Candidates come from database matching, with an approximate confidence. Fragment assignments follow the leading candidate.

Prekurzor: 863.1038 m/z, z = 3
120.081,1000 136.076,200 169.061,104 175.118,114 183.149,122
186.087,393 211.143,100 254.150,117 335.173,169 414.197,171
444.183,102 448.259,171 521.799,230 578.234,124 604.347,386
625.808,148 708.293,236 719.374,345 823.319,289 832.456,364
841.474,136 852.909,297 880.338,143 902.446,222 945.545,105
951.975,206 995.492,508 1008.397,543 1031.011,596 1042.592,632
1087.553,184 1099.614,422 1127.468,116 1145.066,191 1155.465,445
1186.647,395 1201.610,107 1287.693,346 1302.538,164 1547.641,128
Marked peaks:
mz,ion
175.118,y1 +R
841.474,y6
625.808,y9^2 +MYD
852.909,y13^2
902.446,y14^2 +V
995.492,y16^2 +SV
1031.011,y17^2 +A
1087.553,y18^2 +L
1145.066,y19^2 +D
1201.610,y20^2 +L
186.087,b2 +AN
414.197,b4 +LD
169.061,b2-17
136.076,imm(Y)
Top hit: ANLDLASVVPELDMYDRNWPIR
Match probability: 99%
Modified residues: none
Elemental formula: C115H179N31O35S
Matched intensity: 31%
Cleavages seen: 10 of 21
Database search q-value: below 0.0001
Order taken from the database: A1-N2, S7-V8, P10-D13, M14-D16, R17-I21

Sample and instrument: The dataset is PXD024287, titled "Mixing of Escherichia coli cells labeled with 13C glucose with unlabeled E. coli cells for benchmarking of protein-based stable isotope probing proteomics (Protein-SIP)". The sample was sourced from Escherichia coli. Sample details: strain: K-12; material: cell pellet; medium: M9 minimal medium with glucose. The enzyme used for digestion was trypsin. Fragment spectra were generated by HCD and measured on Q Exactive Plus.